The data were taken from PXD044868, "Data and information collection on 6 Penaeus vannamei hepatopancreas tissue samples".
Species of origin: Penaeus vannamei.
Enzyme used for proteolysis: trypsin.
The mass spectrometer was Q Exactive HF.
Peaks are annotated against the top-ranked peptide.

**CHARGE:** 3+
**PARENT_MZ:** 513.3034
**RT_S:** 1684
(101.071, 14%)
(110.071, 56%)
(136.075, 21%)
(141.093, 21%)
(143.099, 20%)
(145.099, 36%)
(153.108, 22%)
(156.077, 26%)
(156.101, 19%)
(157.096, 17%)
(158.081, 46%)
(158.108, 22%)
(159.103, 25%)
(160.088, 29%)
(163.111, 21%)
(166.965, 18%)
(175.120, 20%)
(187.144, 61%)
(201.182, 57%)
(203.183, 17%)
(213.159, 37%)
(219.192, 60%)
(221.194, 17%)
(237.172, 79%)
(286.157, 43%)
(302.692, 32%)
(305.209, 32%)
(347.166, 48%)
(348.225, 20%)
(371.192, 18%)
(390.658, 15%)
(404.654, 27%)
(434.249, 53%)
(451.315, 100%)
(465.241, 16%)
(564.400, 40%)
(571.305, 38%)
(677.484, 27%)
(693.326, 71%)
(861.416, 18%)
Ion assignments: whole tag = 305.209, y1 = 451.315, b1 = 465.241, y2 = 564.400, y3 = 677.484, b3 = 693.326, b5 = 861.416
Possible identities:
#1 [iTRAQ8plex]-C[Carbamidomethyl]NNPALIK[iTRAQ8plex] (prob. 0.99)
Matched intensity: 22%
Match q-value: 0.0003
Source protein: Hemocyte kazal-type proteinase inhibitor (C7M84_003482, A0A423TMZ9)
Position in protein: 201-208
Neutral mass: 1536.888 Da